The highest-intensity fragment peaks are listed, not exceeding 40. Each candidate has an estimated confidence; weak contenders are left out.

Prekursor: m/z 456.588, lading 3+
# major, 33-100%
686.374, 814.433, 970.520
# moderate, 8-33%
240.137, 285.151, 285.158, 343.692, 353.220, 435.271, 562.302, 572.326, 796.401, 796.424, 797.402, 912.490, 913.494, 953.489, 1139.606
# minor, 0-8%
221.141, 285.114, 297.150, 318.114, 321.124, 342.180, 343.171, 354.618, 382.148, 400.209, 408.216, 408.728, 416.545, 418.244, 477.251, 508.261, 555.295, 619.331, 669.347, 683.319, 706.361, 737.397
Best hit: LNGIGVQNHFIR (prob. 0.99)
PTMs: none
Molecular formula: C61H98N20O16
Explained intensity: 71%
Organism: Caulobacter vibrioides
Fragment matches: b3 285.158, internal VQN 342.180, y5++ 343.692, y3-NH3 418.244, y3 435.271, y8-NH3++ 477.251, y4-NH3 555.295, y10-NH3++ 562.302, y4 572.326, y11-NH3++ 619.331, y5-NH3 669.347, y5 686.374, b8 796.424, y6-NH3 797.402, y6 814.433, y7 913.494, y8-NH3 953.489, y8 970.520

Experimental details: organism=Caulobacter vibrioides NA1000. The sample: strain: NA1000; material: whole cells. Digestion was done with trypsin. Data were collected on timsTOF Pro.